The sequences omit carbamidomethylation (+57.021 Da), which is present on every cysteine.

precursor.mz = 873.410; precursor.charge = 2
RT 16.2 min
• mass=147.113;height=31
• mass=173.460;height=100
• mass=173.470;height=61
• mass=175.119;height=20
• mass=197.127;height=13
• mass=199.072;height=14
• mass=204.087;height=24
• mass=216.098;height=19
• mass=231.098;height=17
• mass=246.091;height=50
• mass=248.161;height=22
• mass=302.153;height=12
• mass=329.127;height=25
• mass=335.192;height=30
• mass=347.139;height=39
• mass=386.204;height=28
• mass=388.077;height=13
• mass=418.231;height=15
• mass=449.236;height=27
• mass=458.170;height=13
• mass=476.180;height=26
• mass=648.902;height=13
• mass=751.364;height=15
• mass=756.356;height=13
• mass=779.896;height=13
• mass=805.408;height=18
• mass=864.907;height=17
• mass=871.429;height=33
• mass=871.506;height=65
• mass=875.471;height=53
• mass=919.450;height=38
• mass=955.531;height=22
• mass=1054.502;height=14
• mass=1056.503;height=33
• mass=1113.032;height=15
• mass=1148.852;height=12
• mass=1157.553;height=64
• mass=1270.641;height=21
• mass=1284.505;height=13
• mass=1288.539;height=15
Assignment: MNTEITHNLNENSTK
Conf.: 0.99
Mods: none
Molecular formula: C70H116N22O28S
Calculated monoisotopic mass: 1744.8050 Da
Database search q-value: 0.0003
Neutral mass: 1744.805 Da
Fragment ions:
y1	147.113
int NT	216.098
int TE	231.098
b2	246.091
y2	248.161
b3-H2O	329.127
y3	335.192
b3	347.139
y4	449.236
b4-H2O	458.170
b4	476.180
y7	805.408
y8	919.450
b9	1054.502
y9	1056.503
y10	1157.553
y11	1270.641

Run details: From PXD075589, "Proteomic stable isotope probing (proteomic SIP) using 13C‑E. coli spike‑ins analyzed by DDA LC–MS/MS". Experimental condition: organism: mouse gut microbiome with Escherichia coli spike-in; material: feces peptides spiked with E. coli peptides; treatment: 13C-labeled E. coli peptide spike-in; dose: 2 atom% 13C. The digestion used trypsin. Precursors were fragmented using HCD; instrument: Orbitrap Fusion.